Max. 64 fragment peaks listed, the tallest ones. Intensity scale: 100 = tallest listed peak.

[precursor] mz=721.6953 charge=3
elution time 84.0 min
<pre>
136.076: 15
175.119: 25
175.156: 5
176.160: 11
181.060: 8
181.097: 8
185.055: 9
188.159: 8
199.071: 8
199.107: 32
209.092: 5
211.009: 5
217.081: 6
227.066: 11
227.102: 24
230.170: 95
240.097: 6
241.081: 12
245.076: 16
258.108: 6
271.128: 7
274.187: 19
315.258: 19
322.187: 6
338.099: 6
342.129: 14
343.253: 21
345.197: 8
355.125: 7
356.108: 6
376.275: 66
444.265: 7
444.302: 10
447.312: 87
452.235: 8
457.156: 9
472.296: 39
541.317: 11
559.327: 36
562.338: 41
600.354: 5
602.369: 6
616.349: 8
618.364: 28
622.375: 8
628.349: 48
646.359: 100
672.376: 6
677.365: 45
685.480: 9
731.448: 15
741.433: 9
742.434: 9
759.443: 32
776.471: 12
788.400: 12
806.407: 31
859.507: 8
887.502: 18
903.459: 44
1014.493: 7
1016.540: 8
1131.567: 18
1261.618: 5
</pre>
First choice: [TMT6plex]-IESSLQEDEPEN[Deamidated]DAK[TMT6plex]
ID confidence: 0.99
Modifications: a TMT 6/10/11-plex tag on the N-terminus, deamidation on N12 and a TMT 6/10/11-plex tag on K15
Calculated monoisotopic mass: 2162.0632 Da
Cleavages seen: 14 of 14
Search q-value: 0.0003
Observed mass: 2162.064 Da
Order not shown by the fragments: none
What each peak is:
- 376.275: y1
- 447.312: y2
- 562.338: y3
- 677.365: y4
- 806.407: y5
- 903.459: y6
- 452.235: y6++
- 343.253: b1
- 472.296: b2
- 559.327: b3
- 646.359: b4
- 759.443: b5
- 887.502: b6
- 1016.540: b7
- 1131.567: b8
- 788.400: y5-H2O
- 1014.493: y7-H2O
- 541.317: b3-H2O
- 628.349: b4-H2O
- 741.433: b5-H2O
- 315.258: a1
- 444.302: a2
- 618.364: a4
- 731.448: a5
- 859.507: a6
- 199.071: internal-ES-H2O
- 199.107: internal-EP-CO
- 209.092: internal-EP-H2O
- 217.081: internal-ES
- 227.066: internal-ED-H2O
- 227.102: internal-EP
- 240.097: internal-QE-H2O
- 245.076: internal-ED
- 258.108: internal-QE
- 342.129: internal-DEP
- 457.156: internal-PEN[Deamidated]D
- 230.170: whole tag

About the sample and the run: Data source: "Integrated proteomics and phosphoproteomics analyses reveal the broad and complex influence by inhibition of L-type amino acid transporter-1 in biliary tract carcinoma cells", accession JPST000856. Biological source: Homo sapiens. Experimental condition: strain: KKU-213; material: biliary tract cancer cells; extract: whole proteome. The protease here was trypsin. The experiment used Q Exactive as its mass spectrometer.